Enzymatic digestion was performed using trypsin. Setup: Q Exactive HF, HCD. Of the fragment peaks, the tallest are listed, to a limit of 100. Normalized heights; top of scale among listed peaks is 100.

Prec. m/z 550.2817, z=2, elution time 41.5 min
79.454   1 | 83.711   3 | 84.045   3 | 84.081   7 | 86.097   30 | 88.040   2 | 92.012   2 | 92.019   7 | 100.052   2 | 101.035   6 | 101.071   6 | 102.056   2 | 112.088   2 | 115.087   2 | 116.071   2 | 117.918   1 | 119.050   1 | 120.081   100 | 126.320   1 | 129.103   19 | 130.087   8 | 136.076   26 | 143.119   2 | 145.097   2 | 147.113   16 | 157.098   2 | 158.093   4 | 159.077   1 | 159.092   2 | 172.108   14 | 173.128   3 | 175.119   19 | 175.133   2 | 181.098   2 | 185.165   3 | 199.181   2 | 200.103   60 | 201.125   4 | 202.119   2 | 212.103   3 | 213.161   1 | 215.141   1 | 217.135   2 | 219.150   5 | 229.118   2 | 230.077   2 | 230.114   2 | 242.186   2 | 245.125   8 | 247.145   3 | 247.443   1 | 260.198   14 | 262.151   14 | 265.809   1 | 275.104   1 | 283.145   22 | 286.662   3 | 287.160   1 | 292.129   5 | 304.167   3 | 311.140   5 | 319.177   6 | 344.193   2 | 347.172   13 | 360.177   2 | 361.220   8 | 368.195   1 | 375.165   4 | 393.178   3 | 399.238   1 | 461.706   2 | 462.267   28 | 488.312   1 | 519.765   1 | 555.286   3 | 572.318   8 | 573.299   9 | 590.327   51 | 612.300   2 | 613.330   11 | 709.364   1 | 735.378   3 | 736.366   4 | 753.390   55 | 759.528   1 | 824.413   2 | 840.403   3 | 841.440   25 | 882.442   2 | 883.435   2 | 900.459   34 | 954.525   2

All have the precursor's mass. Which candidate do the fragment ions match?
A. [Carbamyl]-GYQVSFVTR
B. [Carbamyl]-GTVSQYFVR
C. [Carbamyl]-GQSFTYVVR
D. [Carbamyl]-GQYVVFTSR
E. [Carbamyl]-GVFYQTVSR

It is E, [Carbamyl]-GVFYQTVSR. The counts of b and y ions that match are 2 for A, 2 for B, 2 for C, 3 for D and 10 for E.

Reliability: very likely
Annotation:
| m/z | ion |
|---|---|
| 175.119 | y1 |
| 262.151 | y2 |
| 361.220 | y3 |
| 462.267 | y4 |
| 590.327 | y5 |
| 753.390 | y6 |
| 900.459 | y7 |
| 101.035 | b1 |
| 200.103 | b2 |
| 347.172 | b3 |
| 158.093 | y1-NH3 |
| 245.125 | y2-NH3 |
| 344.193 | y3-NH3 |
| 572.318 | y5-H2O |
| 573.299 | y5-NH3 |
| 286.662 | y5-H2O^2 |
| 735.378 | y6-H2O |
| 736.366 | y6-NH3 |
| 368.195 | y6-H2O^2 |
| 882.442 | y7-H2O |
| 883.435 | y7-NH3 |
| 172.108 | a2 |
| 319.177 | a3 |
| 173.128 | internal TV-CO |
| 201.125 | internal TV |
| 202.119 | internal QT-CO |
| 212.103 | internal QT-H2O |
| 219.150 | internal VF-CO |
| 230.114 | internal QT |
| 247.145 | internal VF |
| 283.145 | internal FY-CO |
| 292.129 | internal YQ |
| 311.140 | internal FY |
| 375.165 | internal YQT-H2O |
| 393.178 | internal YQT |
| 84.045 | imm Q-NH3 |
| 101.071 | imm Q |
| 112.088 | imm R-NH3 |
| 120.081 | imm F |
| 136.076 | imm Y |